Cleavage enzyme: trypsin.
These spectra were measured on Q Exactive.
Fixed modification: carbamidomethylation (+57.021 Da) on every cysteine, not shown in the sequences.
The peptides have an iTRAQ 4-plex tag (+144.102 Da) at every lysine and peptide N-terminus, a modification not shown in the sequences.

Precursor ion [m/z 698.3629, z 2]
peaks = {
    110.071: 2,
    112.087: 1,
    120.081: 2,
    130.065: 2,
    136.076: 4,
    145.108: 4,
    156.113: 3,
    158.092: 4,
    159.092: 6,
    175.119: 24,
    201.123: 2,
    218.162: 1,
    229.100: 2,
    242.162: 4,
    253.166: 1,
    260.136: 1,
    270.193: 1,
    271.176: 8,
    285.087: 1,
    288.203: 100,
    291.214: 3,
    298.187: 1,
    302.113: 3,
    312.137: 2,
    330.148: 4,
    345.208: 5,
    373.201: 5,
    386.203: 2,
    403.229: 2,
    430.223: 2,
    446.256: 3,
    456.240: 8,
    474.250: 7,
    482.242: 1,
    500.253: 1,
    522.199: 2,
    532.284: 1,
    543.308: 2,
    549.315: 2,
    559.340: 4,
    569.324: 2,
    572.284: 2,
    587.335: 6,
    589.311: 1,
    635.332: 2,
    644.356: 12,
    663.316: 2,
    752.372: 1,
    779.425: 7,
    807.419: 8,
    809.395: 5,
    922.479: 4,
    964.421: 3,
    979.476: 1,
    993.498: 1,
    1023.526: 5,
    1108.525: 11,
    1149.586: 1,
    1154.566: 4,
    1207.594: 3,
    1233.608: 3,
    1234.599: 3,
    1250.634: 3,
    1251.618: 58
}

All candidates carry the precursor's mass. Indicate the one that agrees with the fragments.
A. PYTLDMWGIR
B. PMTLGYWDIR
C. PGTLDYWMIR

Option: B; peptide: PMTLGYWDIR. b and y ions that find a matching peak: 5 for A, 17 for B and 5 for C.

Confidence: 0.99
Annotated peaks:
y2: 288.203
y1: 175.119
b5: 644.356
b8: 1108.525
b6: 807.419
y2-17: 271.176
b3-18: 456.240
b3: 474.250
a6: 779.425
b4: 587.335
immonium W: 159.092
y6: 809.395
a2: 345.208
b2: 373.201
y8: 1023.526
intact tag: 145.108
y9: 1154.566
b1: 242.162
y1-17: 158.092
a4: 559.340
immonium Y: 136.076
y7: 922.479
a3: 446.256
internal-WD: 302.113
b4-18: 569.324
internal-GYWD: 522.199
y4-17: 572.284
y3: 403.229
y3-17: 386.203
b7: 993.498
y2-18: 270.193
immonium R-17: 112.087
y4: 589.311
y5: 752.372